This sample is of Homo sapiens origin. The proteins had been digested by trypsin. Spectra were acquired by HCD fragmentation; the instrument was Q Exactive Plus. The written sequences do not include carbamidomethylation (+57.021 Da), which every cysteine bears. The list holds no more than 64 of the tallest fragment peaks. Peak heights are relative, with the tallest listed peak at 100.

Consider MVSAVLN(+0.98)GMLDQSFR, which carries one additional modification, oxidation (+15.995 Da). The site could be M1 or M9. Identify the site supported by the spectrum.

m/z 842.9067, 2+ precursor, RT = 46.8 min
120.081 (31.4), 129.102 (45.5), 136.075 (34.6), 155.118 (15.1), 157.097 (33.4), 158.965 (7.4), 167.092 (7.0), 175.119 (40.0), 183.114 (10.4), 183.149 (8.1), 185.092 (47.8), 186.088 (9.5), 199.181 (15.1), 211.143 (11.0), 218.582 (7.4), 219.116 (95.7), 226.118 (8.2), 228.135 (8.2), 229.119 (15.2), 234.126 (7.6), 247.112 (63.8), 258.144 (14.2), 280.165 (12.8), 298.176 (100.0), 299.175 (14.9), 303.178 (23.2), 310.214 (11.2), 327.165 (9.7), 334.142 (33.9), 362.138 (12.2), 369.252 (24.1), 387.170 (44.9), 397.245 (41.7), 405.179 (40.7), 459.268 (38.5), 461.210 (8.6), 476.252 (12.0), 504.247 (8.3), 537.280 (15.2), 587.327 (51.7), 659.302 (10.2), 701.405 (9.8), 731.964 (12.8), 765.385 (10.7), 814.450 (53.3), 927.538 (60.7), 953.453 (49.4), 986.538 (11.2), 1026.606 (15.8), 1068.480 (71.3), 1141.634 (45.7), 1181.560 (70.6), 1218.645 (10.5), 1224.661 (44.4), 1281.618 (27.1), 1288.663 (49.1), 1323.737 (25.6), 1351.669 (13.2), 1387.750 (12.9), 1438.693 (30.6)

Looking at b2 at 247.112, y9 at 1068.480 and y10 at 1181.560, the match is with M1, not with M9. M1 carries the modification: M(+15.99)VSAVLN(+0.98)GMLDQSFR.

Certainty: 0.99
Identified fragments: 175.119 y1; 537.280 y4; 765.385 y6; 953.453 y8; 1068.480 y9; 1181.560 y10; 1351.669 y12; 1438.693 y13; 247.112 b2; 334.142 b3; 405.179 b4; 504.247 b5; 183.114 b2-CH4SO; 387.170 b4-H2O; 219.116 a2; 476.252 a5; 258.144 internal VSA; 120.081 immonium F